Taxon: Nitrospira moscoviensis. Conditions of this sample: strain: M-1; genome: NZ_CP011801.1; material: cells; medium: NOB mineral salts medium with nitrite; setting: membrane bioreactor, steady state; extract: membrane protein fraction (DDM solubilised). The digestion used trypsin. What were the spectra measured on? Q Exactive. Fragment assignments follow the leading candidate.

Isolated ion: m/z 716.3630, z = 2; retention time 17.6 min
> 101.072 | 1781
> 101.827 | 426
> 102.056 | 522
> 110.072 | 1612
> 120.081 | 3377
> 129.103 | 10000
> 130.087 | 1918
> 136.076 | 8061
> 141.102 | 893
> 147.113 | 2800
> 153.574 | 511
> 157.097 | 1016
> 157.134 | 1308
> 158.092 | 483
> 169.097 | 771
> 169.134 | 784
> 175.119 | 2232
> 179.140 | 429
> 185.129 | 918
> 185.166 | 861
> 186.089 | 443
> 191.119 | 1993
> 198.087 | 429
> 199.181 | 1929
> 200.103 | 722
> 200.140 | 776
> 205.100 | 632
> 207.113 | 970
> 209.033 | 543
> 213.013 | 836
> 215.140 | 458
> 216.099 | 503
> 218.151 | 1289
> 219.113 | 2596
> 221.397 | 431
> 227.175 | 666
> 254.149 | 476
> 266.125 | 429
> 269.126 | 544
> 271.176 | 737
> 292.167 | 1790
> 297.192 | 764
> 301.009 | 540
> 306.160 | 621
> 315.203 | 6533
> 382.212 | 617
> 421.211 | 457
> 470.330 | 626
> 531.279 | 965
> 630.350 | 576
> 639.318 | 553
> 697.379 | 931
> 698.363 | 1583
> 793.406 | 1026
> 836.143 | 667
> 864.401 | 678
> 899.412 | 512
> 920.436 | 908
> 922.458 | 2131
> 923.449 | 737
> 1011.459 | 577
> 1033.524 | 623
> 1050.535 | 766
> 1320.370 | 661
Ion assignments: E immonium 102.056, F immonium 120.081, y1-18 129.103, y1-17 130.087, Y immonium 136.076, int. PA-28 141.102, y1 147.113, int. PA 169.097, a2 191.119, y2-18 200.140, y2 218.151, b2 219.113, int. YK 292.167, y3-18 297.192, y3 315.203, int. YKE 421.211, y5 531.279, y6 630.350, b5 639.318, y7 793.406, y8 922.458, y9-17 1033.524, y9 1050.535
Best candidate: FAYKEYVSEPAK
Confidence in the match: 99%
Monoisotopic mass: 1430.7082 Da; Error: +2.3 ppm; Share of listed intensity explained: 61%; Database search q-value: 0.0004; Taxon: Nitrospira moscoviensis; Order not fixed by the main ion series: F1-A2, S8-E9